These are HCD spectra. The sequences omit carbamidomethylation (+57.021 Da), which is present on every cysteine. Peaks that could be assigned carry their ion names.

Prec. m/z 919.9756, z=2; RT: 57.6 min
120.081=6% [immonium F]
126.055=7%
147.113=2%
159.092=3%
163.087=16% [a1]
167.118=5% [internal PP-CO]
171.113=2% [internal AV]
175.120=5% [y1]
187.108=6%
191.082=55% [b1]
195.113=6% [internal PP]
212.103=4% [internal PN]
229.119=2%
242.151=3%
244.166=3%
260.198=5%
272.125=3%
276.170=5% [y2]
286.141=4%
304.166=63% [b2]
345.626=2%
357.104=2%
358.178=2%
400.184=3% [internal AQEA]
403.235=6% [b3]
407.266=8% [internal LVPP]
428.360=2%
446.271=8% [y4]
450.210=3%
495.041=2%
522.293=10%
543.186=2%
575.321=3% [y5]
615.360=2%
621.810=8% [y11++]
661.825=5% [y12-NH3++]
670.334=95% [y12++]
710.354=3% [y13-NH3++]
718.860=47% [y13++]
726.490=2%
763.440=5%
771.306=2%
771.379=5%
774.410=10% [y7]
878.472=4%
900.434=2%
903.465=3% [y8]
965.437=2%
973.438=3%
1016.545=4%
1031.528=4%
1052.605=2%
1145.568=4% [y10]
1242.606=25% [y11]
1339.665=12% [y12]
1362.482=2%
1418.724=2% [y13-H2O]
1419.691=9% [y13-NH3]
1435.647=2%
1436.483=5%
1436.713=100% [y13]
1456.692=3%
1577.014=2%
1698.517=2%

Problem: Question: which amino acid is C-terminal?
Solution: Arginine, written R.

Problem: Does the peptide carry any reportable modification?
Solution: Yes, it carries carbamylation on the N-terminus.

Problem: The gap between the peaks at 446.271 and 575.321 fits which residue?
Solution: The distance between the peaks is 129.050, which fits the residue mass of glutamate (E), 129.043.

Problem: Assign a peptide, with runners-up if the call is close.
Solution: [+43.0058]-FLVPPPNQEAQEAVTR
Posterior probability: 99%

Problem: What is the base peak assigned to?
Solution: m/z 1436.713 = y13; the last 13 residues (PPPNQEAQEAVTR), charge 1+.

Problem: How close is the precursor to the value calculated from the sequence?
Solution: Taking 919.9734 as the calculated m/z, the error equals +2.4 ppm.

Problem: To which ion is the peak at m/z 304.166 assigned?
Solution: m/z 304.166 is assigned as b2, that is, the first 2 residues (FL), charge 1+.